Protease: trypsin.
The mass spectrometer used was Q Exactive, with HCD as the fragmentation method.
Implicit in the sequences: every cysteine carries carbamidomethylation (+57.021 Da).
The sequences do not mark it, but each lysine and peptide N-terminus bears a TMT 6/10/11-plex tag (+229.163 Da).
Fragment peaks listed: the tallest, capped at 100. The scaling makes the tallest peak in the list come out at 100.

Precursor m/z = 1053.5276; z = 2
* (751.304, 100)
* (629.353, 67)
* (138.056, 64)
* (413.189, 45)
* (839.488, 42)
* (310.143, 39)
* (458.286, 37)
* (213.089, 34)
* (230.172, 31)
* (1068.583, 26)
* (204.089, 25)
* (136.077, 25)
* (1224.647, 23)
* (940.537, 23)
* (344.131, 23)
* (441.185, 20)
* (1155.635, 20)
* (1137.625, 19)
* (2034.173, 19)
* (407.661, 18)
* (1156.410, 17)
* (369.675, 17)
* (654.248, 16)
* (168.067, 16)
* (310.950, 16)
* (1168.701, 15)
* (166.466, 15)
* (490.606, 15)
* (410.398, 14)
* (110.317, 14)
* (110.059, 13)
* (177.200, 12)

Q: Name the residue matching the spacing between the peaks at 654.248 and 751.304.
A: Spacing 97.056 -> proline (P), residue mass 97.053.

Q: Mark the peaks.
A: 654.248 -> y_5 | 751.304 -> y_6 +P | 458.286 -> b_2 +LD | 629.353 -> b_4 +GN | 839.488 -> b_6 +PL | 940.537 -> b_7 +T | 1068.583 -> b_8 +Q | 1155.635 -> b_9 +S | 1137.625 -> b_9-H2O | 1224.647 -> b_10-H2O | 213.089 -> int. PD | 310.143 -> int. PPD | 344.131 -> int. PDM | 441.185 -> int. PPDM | 136.077 -> imm Y | 230.172 -> whole tag

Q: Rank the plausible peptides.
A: LDGNPLTQSSLPPDMYE
Chance of being right: 99%

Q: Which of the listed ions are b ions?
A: b2, b4, b6, b7, b8 and b9.

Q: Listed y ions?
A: y5 and y6.

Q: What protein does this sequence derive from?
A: Lumican (Lum, P51885, Mus musculus), residues 311 to 327.

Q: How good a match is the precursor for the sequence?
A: theoretical_mz=1053.5168; error=+10.3 ppm.